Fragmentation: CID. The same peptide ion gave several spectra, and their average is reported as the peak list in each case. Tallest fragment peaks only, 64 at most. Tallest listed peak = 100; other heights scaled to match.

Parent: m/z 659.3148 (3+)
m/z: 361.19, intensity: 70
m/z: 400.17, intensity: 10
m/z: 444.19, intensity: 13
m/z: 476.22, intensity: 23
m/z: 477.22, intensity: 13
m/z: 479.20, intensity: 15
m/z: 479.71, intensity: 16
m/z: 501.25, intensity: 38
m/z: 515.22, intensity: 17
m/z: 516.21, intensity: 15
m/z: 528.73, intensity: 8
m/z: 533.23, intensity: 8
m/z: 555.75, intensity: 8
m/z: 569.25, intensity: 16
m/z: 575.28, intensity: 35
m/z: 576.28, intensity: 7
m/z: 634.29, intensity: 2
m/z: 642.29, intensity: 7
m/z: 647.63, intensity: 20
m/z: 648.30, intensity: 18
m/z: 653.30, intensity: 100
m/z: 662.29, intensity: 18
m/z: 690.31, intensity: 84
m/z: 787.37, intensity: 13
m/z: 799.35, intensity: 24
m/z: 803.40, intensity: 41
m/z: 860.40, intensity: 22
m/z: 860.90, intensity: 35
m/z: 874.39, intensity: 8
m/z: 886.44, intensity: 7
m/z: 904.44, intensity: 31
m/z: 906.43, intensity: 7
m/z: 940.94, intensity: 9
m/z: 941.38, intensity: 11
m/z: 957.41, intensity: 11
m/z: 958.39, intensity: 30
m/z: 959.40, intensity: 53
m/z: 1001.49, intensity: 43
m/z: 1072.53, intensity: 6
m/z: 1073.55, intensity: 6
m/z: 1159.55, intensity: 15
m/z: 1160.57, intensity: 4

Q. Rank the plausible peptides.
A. QQFEFHSAPTLDVDWR
Conf.: confident, 99%

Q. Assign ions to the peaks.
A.
- 361.19: y2
- 476.22: y3
- 575.28: y4
- 690.31: y5
- 803.40: y6
- 904.44: y7
- 1001.49: y8
- 501.25: y8 2+
- 1072.53: y9
- 1159.55: y10
- 860.40: y14 2+
- 533.23: b4
- 886.44: y7-H2O
- 515.22: b4-H2O
- 516.21: b4-NH3
- 662.29: b5-H2O
- 799.35: b6-H2O
- 400.17: b6-H2O 2+
- 444.19: b7-NH3 2+
- 957.41: b8-H2O
- 958.39: b8-NH3
- 479.20: b8-H2O 2+
- 653.30: precursor-H2O 3+
- 477.22: y3 isotope
- 576.28: y4 isotope
- 860.90: y14 2+ isotope
- 1073.55: y9 isotope
- 1160.57: y10 isotope

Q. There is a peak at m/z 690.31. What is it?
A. The peak at m/z 690.31 is y5: the last 5 residues (DVDWR), charge 1+.

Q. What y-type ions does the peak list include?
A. y2, y3, y4, y5, y6, y7, y8, y9, y10 and y14.

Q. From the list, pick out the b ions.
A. b4.

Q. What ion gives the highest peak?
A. The peak at m/z 653.30 is the ion precursor-H2O 3+, which here means the whole peptide after loss of water.